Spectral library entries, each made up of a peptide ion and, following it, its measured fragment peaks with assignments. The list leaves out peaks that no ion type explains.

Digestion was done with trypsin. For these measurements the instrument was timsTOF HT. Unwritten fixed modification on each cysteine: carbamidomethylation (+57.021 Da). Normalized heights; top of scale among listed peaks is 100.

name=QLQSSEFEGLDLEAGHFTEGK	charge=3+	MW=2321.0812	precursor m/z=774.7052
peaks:
1952.893 ... 100 = y18
2080.950 ... 66 = y19
2062.930 ... 57 = y19-H2O
1649.786 ... 57 = y15
1865.860 ... 53 = y17
1502.718 ... 42 = y14
1778.831 ... 39 = y16
1373.674 ... 38 = y13
846.410 ... 36 = y8
1203.563 ... 28 = y11
1088.538 ... 25 = y10
975.454 ... 23 = y9
353.181 ... 23 = b3-NH3
687.340 ... 15 = y13 2+
440.214 ... 14 = b4-NH3
1934.880 ... 13 = y18-H2O
718.352 ... 12 = y6
581.292 ... 12 = y5
655.307 ... 11 = b6-H2O
2100.965 ... 11 = b19-H2O
1760.805 ... 11 = y16-H2O
1847.853 ... 10 = y17-H2O
1316.653 ... 9 = y12
434.224 ... 8 = y4
2176.991 ... 7 = y20-NH3
457.239 ... 6 = b4
370.203 ... 6 = b3
988.432 ... 6 = b9-H2O
932.400 ... 5 = b8-NH3
526.261 ... 5 = b5-H2O
352.196 ... 5 = b3-H2O
803.359 ... 4 = b7-NH3
820.384 ... 4 = b7
1097.520 ... 4 = y20 2+
214.156 ... 4 = a2
757.361 ... 4 = y7-H2O
1355.660 ... 4 = y13-H2O
//
Probability correct: 99%